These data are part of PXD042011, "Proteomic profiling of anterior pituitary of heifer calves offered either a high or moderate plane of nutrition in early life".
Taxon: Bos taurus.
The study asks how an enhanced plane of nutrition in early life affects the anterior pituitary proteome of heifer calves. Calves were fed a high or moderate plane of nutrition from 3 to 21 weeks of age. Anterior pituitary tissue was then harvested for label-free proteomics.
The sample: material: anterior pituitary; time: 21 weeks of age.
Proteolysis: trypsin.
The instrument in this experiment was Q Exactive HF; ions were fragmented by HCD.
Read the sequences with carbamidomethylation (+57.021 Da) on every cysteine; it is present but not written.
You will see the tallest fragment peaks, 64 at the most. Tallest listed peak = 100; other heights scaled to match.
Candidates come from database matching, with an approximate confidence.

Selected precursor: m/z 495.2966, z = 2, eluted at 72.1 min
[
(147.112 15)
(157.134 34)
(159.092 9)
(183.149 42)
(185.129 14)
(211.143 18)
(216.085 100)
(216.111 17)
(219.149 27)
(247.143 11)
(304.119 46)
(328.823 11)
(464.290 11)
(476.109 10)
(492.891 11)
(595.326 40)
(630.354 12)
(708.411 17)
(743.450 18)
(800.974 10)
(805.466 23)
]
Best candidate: LAPIMFGIK
Estimated confidence: very high, 99%
Modified residues: none
Elemental formula: C48H80N10O10S
Monoisotopic mass: 988.5780 Da
Precursor error: +0.7 ppm
Species: Bos taurus
Matched peaks: y1 +K (147.112); y4 +FGI (464.290); y5 +M (595.326); y6 +I (708.411); y7 +P (805.466); b2 +LA (185.129); a2 (157.134)